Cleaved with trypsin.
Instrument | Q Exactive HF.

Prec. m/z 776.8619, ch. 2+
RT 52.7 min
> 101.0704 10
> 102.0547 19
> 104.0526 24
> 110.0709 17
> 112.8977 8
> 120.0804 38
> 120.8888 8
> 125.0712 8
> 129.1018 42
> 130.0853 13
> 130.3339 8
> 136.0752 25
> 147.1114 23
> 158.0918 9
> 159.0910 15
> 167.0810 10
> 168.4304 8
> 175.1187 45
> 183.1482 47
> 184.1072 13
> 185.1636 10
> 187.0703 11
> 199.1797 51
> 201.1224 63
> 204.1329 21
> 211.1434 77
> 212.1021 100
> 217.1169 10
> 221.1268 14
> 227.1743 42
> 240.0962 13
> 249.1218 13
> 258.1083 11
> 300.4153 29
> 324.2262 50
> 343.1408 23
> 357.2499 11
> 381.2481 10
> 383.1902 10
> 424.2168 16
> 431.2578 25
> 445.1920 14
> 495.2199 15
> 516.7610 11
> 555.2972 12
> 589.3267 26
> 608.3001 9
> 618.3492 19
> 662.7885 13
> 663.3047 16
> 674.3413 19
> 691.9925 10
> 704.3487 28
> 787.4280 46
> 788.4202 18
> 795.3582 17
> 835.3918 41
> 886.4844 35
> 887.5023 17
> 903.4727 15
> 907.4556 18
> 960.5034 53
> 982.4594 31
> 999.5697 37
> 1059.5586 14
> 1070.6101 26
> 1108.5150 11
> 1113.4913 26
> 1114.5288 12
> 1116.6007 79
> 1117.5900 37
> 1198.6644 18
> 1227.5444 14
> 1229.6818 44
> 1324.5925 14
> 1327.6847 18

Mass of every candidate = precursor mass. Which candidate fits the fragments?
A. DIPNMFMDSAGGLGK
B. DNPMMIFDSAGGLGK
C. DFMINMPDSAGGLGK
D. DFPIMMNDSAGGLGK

Answer: A
Counting the matched b and y ions gives 10 for A, 5 for B, 5 for C and 5 for D.

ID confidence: 99%
Fragment matches:
201.1224,a2
129.1018,y1-H2O
835.3918,y9
120.0804,F immonium
982.4594,y10
704.3487,y8
589.3267,y7
1113.4913,y11
431.2578,y5
104.0526,M immonium
147.1114,y1
343.1408,int PNM
204.1329,y2
1227.5444,y12
1324.5925,y13
130.0853,y1-NH3
Further peaks fit a co-eluting peptide: LLEQALVIEEQLR [z=2] - y1 175.1187, b2 227.1743, y5 674.3413, y6 787.4280, y8 999.5697, y9 1070.6101, y10 1198.6644